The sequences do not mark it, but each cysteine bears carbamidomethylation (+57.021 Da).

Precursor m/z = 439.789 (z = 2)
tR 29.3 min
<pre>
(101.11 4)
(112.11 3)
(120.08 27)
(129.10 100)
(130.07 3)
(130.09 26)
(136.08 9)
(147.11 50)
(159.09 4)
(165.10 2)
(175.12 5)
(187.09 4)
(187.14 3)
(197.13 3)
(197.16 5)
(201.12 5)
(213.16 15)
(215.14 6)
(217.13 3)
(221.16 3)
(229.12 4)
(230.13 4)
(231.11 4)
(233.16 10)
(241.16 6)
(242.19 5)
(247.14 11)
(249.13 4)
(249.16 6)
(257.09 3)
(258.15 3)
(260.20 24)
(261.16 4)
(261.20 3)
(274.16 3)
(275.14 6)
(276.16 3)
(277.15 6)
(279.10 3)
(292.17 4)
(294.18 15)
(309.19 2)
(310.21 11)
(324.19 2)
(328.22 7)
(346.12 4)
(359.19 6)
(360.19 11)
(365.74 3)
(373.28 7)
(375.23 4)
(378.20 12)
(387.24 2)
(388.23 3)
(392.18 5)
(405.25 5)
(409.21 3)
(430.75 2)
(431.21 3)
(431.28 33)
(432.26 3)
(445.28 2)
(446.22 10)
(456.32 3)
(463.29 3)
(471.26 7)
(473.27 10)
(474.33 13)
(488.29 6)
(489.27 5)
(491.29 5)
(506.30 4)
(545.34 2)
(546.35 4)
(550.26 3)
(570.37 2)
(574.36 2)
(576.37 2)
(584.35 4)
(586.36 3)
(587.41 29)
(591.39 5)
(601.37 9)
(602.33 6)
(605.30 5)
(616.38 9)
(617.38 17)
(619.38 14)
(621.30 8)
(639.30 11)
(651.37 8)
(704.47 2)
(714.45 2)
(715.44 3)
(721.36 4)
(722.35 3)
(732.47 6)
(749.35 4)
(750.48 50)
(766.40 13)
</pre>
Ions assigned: 147.11 y1; 260.20 y2; 373.28 y3; 474.33 y4; 587.41 y5; 750.48 y6; 292.17 b2; 405.25 b3; 506.30 b4; 619.38 b5; 732.47 b6; 129.10 y1-18; 130.09 y1-17; 242.19 y2-18; 456.32 y4-18; 274.16 b2-18; 275.14 b2-17; 387.24 b3-18; 388.23 b3-17; 488.29 b4-18; 489.27 b4-17; 601.37 b5-18; 714.45 b6-18; 715.44 b6-17; 101.11 a1; 591.39 a5; 704.47 a6; 431.28 precursor-17^2; 310.21 LTI-18 internal; 328.22 LTI internal; 360.19 YLT-18 internal; 378.20 YLT internal; 136.08 immonium Y
Potential peptides: {"KYLTILK": "98%"}
Molecular formula: C43H75N9O10; Monoisotopic mass: 877.5637 Da; Matched intensity: 56%; Cleavages seen: 6 of 6; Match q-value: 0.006; Observed mass: 877.563 Da; Stretches of unproven order: none

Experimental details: Which instrument and fragmentation? Orbitrap Fusion ETD and HCD. No biological sample was used; the peptides were synthesised.